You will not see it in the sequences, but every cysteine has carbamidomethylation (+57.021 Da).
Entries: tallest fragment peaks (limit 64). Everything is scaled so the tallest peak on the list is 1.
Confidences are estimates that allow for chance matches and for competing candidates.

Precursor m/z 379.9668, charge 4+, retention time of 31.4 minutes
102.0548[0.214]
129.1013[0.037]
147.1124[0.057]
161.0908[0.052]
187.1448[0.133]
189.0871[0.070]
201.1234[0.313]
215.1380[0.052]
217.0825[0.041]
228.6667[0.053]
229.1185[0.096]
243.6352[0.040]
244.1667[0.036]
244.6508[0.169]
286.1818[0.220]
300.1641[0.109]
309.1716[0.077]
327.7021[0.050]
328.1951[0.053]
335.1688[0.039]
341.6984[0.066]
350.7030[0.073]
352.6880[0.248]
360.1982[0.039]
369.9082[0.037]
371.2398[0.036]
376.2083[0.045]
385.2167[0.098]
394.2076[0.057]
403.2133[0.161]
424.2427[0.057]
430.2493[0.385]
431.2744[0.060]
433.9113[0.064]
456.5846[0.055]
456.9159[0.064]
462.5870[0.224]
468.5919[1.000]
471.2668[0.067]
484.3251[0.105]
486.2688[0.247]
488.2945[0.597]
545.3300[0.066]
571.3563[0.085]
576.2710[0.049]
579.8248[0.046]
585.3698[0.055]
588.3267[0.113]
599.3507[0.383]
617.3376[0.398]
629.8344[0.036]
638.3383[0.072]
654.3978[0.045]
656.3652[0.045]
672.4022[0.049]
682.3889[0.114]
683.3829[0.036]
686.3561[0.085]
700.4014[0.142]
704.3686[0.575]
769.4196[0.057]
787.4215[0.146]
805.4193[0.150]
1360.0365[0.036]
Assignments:
y1: 147.1124
y3: 431.2744
y4: 488.2945
y4++: 244.6508
y5: 617.3376
y5++: 309.1716
y6: 704.3686
y6++: 352.6880
y7: 805.4193
y7++: 403.2133
y10++: 588.3267
y11+++: 430.2493
y12+++: 468.5919
b2: 229.1185
b5: 599.3507
y1-H2O: 129.1013
y4-NH3: 471.2668
y5-H2O++: 300.1641
y6-H2O: 686.3561
y7-H2O++: 394.2076
a2: 201.1234
a5: 571.3563
internal-TS-CO: 161.0908
internal-TL-CO: 187.1448
internal-TS: 189.0871
internal-TL: 215.1380
internal-SE: 217.0825
internal-IRT: 371.2398
internal-DIR: 385.2167
internal-IRTL: 484.3251
internal-DIRT: 486.2688
immonium E: 102.0548
Possible identities: {"LDIRTLTSEGQRK": 0.99}
Mods: none | Formula: C63H113N21O22 | Theoretical neutral mass: 1515.8369 Da | Mass error: +0.8 ppm | Matched intensity: 74% | Cleavages seen: 10 of 12 | Neutral mass: 1515.838 Da | Order not fixed by the main ion series: R4-T5, Q11-R12

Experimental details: This one is from Homo sapiens. Enzyme used for proteolysis: trypsin. How were the ions fragmented? By HCD.